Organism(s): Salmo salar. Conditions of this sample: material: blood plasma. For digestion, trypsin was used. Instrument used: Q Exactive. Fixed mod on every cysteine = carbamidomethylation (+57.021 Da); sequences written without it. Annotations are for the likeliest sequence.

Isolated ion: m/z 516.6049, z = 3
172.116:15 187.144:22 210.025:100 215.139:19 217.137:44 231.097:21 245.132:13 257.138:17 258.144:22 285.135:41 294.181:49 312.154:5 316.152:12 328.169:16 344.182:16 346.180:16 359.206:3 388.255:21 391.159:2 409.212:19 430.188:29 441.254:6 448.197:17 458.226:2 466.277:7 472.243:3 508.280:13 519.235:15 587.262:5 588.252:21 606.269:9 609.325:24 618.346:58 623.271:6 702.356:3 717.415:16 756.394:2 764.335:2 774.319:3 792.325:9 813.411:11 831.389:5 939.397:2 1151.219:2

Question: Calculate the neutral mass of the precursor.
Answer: It comes to 1546.793 Da, via (m/z − 1.00728) × 3.

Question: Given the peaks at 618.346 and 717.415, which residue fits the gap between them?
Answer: Delta = 99.069; match: valine (V) (residue mass 99.068).

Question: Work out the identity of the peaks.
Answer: 388.26 is y3 +LQK, 618.35 is y5 +TE, 717.42 is y6 +V, 359.21 is y6++, 245.13 is b2 +MI, 346.18 is b3 +T, 702.36 is b6 +LEN, 831.39 is b7 +E, 258.14 is y2-NH3, 472.24 is y8-NH3++, 328.17 is b3-H2O, 441.25 is b4-H2O, 217.14 is a2, 344.18 is int(TLE), 458.23 is int(TLEN)

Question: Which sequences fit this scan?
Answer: MITLENEVTELQK
Confidence: 99%

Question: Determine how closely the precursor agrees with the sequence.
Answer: m/z (calc) = 516.6044; error = +1.0 ppm.